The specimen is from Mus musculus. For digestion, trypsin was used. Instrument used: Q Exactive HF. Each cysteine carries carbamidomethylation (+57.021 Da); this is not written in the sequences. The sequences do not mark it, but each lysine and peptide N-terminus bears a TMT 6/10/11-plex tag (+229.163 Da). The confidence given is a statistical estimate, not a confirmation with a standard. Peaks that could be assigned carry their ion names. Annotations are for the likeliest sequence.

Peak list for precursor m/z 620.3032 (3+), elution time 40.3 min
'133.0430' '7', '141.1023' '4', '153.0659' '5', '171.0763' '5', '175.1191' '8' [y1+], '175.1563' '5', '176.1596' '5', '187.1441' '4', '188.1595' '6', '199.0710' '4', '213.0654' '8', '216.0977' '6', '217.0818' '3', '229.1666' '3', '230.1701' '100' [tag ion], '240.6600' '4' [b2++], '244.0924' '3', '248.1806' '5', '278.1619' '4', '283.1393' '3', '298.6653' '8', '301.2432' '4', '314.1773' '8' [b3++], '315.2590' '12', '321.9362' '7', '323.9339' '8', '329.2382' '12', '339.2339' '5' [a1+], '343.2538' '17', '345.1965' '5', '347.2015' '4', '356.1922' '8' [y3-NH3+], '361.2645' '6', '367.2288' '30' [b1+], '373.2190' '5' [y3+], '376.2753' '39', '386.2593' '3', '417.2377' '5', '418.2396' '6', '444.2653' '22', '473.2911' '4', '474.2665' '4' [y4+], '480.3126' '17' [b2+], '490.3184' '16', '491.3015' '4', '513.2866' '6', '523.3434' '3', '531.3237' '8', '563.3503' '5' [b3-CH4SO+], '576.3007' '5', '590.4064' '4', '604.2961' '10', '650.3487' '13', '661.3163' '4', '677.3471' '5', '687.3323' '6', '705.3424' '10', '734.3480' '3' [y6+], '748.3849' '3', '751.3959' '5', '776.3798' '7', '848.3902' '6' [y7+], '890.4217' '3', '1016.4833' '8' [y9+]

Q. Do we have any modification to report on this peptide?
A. Yes. To be listed: oxidation on M3.

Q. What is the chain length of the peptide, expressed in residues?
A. Residues: 14.

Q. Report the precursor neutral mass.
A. Neutral mass = 3 × (m/z − 1.00728) = 1857.888 Da.

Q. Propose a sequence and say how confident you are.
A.
  HLM(+15.99)ESPANEMTPTR - 99%

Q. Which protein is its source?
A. Cytosol aminopeptidase (Lap3, Q9CPY7), residues 201 to 214.

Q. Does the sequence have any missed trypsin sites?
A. It has none.

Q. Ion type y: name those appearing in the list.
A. y1, y3, y4, y6, y7 and y9.

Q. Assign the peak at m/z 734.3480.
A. Ion y6+ is the peak at m/z 734.3480: the last 6 residues (EMTPTR), charge 1+.